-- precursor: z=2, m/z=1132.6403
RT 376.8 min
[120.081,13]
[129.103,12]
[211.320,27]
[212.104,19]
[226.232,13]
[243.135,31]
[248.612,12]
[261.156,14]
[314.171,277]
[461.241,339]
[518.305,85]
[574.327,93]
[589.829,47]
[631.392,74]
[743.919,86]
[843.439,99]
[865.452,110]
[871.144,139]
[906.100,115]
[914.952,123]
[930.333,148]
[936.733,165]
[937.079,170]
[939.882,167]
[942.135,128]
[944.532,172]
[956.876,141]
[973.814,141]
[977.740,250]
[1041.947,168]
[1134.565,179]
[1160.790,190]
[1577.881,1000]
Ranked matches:
1. (fo)-TLAFLLPAIVHINAQPYLNK	40%
Fragment assignments:
- 261.156: y_2
- 1577.881: y_14
- 243.135: b_2
- 314.171: b_3
- 461.241: b_4
- 574.327: b_5
- 129.103: y_1-H2O
- 631.392: PAIVHI internal
- 120.081: F immonium

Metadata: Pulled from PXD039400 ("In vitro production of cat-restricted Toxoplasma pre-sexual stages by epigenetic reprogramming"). Species listed for the study: Homo sapiens and Toxoplasma gondii RH. Recorded for this sample: strain: RH AP2XII-1 mAID / AP2XI-2 mAID; material: infected human foreskin fibroblast cells; genotype: AP2XII-1 and AP2XI-2 conditional double knockdown (auxin-inducible degron); treatment: indole-3-acetic acid (AP2 depletion); time: 48 h; medium: DMEM with 10% fetal bovine serum. The proteins underwent trypsin digestion. The peptides were measured on Q Exactive HF.